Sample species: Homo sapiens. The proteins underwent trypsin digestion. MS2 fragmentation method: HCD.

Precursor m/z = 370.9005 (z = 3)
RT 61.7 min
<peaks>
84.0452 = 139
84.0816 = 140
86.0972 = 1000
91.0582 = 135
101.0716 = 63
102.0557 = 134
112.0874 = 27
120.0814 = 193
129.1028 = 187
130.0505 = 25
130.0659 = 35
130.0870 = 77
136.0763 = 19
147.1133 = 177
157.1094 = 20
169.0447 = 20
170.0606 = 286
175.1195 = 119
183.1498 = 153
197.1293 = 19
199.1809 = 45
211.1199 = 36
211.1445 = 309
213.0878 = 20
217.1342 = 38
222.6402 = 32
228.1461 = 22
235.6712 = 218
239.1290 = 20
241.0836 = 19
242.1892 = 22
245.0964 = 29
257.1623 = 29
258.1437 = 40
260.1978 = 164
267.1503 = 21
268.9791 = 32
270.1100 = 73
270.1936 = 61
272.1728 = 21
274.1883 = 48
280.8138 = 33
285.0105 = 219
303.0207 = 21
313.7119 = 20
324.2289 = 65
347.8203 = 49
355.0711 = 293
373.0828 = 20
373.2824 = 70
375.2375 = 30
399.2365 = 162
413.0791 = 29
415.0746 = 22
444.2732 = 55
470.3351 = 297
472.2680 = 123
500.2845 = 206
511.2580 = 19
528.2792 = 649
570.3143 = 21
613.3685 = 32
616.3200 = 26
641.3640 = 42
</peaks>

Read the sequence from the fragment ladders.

The precursor at m/z 370.9005 with charge 3+ has a neutral mass of 1109.680 Da.

y-ion series, C-terminus onward, starting at 19.018 (water plus a proton):
y1 147.1133: +128.0955 = K
y2 260.1978: +113.0845 = L/I
y3 373.2824: +113.0846 = L/I
y4 470.3351: +97.0527 = P
From: last y ion; to: whole peptide (MH+); difference: 640.35 = a gap, left open

b ladder (N-terminus first), start = proton (1.007):
b2 270.1936: +269.1863 = a mass that would fit L/I + R
b3 399.2365: +129.0429 = E
b4 528.2792: +129.0427 = E
b5 641.3640: +113.0848 = L/I

These singly charged ions give only part of the sequence: {269.1863}EELPLLK. I and L are not distinguished.

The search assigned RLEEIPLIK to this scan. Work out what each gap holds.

- RL: calculated 269.185, observed 269.1863
The peptide's calculated mass is 1109.681 Da.

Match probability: 99%
Peak annotations: Imm-L/I at 86.0972 | b4 at 528.2792 | int(IP) at 211.1445 | y4 at 470.3351 | y4++ at 235.6712 | a4 at 500.2845 | y1-H2O at 129.1028 | y1 at 147.1133 | y2 at 260.1978 | b3 at 399.2365 | int(IP-CO) at 183.1498 | Imm-K-NH3 at 84.0816 | Imm-E-H2O at 84.0452 | Imm-E at 102.0557 | y1-NH3 at 130.0870 | y3 at 373.2824 | int(IPL) at 324.2289 | b2 at 270.1936 | b5 at 641.3640 | a5 at 613.3685 | Imm-R-NH3 at 112.0874 | y2-H2O at 242.1892 | b4-NH3 at 511.2580